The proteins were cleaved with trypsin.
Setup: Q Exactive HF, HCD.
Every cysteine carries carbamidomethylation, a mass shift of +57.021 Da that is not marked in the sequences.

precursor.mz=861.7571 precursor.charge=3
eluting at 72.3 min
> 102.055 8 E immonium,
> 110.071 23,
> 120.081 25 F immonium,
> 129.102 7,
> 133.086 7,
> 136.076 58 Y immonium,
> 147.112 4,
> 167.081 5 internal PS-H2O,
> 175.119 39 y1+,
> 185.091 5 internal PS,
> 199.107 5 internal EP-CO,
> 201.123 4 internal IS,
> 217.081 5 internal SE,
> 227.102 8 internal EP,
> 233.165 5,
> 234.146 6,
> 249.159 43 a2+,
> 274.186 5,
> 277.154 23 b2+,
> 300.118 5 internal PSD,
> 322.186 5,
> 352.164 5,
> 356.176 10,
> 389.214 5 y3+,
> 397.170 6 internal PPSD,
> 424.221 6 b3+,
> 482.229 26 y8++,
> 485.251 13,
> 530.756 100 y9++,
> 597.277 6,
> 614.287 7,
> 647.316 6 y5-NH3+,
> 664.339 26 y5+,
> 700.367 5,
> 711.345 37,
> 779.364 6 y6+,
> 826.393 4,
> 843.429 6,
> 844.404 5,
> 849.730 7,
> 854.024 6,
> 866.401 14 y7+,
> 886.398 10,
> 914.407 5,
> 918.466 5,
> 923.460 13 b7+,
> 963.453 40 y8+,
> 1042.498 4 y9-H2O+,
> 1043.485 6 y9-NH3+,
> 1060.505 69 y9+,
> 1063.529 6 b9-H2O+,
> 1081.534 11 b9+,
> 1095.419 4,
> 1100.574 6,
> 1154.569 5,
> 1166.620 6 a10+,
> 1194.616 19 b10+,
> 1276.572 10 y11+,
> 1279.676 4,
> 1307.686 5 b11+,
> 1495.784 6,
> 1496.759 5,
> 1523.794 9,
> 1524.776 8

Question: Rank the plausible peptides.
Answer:
  YLFIDRDGTLISEPPSDFQVDR	fairly high, 90%

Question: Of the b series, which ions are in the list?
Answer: b2, b3, b7, b9, b10 and b11.

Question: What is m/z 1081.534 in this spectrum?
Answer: m/z: 1081.534 | Ion: b9+ | Description: the first 9 residues (YLFIDRDGT), charge 1+

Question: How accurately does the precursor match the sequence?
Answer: A theoretical m/z of 861.7624 puts the error at -6.1 ppm.